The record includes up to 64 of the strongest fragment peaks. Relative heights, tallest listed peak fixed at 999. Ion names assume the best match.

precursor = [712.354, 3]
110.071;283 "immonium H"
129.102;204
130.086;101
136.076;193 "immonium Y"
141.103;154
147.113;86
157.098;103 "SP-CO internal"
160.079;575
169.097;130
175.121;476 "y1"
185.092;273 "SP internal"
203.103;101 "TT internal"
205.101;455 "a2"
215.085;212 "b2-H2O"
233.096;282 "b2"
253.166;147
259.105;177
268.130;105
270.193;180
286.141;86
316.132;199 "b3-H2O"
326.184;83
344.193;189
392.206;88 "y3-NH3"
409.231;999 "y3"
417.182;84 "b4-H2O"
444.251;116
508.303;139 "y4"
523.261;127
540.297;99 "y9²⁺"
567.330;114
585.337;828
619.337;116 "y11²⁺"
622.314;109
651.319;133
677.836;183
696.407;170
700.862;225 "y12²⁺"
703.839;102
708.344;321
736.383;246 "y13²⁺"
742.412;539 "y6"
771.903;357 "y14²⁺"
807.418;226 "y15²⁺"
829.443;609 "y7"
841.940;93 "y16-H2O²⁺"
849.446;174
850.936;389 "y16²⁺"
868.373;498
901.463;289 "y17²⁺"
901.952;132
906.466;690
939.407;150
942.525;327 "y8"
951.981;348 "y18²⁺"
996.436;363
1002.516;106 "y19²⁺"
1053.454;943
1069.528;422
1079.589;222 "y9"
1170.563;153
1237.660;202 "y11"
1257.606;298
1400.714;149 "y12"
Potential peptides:
1) MTTTSAAAYGTHLSPHVPHR, probability 0.99
Modifications: none
Formula: C92H143N29O28S
Calculated monoisotopic mass: 2134.0378 Da
Intensity explained: 51%
Bonds covered: 16 of 19
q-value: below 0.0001
Taxon: Homo sapiens

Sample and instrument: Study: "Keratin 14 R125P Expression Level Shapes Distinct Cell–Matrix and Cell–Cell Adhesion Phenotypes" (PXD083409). The origin of the sample is Homo sapiens. The sample: material: integrin adhesion complexes from keratinocytes; time: 72 h culture; extract: DTBP-crosslinked integrin adhesion complex isolation, in-gel trypsin digestion. The digest was prepared with trypsin. MS used: Q Exactive HF.